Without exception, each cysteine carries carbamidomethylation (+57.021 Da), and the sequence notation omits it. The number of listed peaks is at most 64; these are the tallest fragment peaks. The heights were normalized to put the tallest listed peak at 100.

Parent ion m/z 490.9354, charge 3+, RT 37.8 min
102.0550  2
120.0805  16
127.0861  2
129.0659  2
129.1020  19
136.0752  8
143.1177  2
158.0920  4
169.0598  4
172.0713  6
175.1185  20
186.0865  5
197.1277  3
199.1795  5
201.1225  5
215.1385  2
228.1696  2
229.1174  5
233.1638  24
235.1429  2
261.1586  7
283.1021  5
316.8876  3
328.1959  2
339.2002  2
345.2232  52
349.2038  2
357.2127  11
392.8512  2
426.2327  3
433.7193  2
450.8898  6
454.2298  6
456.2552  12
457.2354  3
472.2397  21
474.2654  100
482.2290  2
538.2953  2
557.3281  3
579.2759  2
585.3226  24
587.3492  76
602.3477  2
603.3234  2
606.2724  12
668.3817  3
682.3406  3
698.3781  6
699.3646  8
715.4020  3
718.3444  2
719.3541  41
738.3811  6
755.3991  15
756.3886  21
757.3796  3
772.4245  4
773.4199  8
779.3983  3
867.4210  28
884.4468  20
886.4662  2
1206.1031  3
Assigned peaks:
175.1185  y1 +R
345.2232  y3 +GL
474.2654  y4 +E
587.3492  y5 +I
715.4020  y6 +Q
772.4245  y7 +G
886.4662  y8 +N
228.1696  b2 +KV
357.2127  b3 +E
472.2397  b4 +D
585.3226  b5 +L
699.3646  b6 +N
756.3886  b7 +G
884.4468  b8 +Q
158.0920  y1-NH3
328.1959  y3-NH3
456.2552  y4-H2O
457.2354  y4-NH3
698.3781  y6-NH3
349.2038  y6-H2O++
755.3991  y7-NH3
339.2002  b3-H2O
454.2298  b4-H2O
682.3406  b6-NH3
738.3811  b7-H2O
867.4210  b8-NH3
433.7193  b8-H2O++
557.3281  a5
172.0713  internal-NG
186.0865  internal-GQ
201.1225  internal-VE-CO
229.1174  internal-VE
102.0550  Imm-E
Interpretation: KVEDLNGQIEGLR
Confidence: 99%
Share of listed intensity explained: 71%
Backbone bonds with an ion: 10 of 12
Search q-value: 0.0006

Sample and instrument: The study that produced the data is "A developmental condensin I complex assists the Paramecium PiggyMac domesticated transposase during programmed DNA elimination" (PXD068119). The sample was sourced from Paramecium tetraurelia. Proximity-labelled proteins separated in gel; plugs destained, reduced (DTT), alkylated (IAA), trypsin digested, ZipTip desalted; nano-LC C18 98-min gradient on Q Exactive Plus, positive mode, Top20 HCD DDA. The sample was digested using trypsin.